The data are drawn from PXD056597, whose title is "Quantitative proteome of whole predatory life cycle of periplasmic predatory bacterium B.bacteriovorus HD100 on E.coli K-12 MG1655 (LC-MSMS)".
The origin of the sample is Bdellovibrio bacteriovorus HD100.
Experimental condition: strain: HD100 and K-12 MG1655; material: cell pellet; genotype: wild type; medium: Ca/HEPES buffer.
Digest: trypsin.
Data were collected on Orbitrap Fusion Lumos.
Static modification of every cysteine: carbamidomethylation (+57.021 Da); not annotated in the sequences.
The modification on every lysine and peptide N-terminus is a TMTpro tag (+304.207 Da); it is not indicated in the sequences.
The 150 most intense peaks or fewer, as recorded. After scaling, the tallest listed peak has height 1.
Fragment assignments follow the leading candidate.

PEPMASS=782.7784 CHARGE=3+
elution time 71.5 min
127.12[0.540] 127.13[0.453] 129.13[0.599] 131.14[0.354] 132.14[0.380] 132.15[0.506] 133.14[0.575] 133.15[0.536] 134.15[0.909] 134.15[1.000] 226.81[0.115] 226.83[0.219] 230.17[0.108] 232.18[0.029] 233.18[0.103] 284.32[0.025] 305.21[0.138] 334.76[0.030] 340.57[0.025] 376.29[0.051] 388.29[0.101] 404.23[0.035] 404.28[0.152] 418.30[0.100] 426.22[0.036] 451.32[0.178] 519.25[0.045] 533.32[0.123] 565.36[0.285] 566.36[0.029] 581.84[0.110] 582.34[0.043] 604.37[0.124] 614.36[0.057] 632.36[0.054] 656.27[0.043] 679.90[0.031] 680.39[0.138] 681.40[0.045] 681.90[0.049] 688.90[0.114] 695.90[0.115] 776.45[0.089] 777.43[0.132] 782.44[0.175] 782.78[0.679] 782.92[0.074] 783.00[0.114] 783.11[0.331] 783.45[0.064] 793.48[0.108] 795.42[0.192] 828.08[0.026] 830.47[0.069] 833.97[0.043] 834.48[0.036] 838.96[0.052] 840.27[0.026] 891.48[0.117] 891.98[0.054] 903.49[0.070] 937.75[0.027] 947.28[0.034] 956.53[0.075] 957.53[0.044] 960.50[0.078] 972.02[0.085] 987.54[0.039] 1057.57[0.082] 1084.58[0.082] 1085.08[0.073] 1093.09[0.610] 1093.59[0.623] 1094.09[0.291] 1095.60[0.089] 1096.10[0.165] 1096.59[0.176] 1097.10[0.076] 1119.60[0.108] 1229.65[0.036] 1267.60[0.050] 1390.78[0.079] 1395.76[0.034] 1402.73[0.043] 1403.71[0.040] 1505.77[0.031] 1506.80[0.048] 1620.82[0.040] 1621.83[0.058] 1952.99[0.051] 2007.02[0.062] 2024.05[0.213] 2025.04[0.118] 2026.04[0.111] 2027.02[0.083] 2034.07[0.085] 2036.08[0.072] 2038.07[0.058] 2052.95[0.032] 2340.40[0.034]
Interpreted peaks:
451.32  y1
565.36  y2
793.48  y4
956.53  y5
1119.60  y6
776.45  y7++
972.02  y10++
404.28  b1
533.32  b2
680.39  b3
795.42  b4
614.36  b5++
1390.78  b6
695.90  b6++
777.43  b7++
833.97  b8++
891.48  b9++
376.29  a1
782.78  precursor+++
305.21  whole tag
127.12  reporter
127.13  reporter
129.13  reporter
131.14  reporter
132.14  reporter
132.15  reporter
133.14  reporter
133.15  reporter
134.15  reporter
134.15  reporter
783.11  precursor+++ M+1
783.45  precursor+++ M+2
834.48  b8++ M+1
891.98  b9++ M+1
Peptide: VEFDKYYLDNK
Certainty: near certain
Modified residues: only the fixed ones
Formula: C91[13C]21H171N17[15N]6O30
Calculated monoisotopic mass: 2345.3089 Da
Precursor error: +1.9 ppm
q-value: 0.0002
Species: Bdellovibrio bacteriovorus
Measured neutral mass: 2345.313 Da
Stretches of unproven order: none
Probably mixed in: IWPEYSPSSLQVDDNHR (3+), giving y3 426.22, b2 604.37, y5 656.27, b4 830.47, y11 1267.60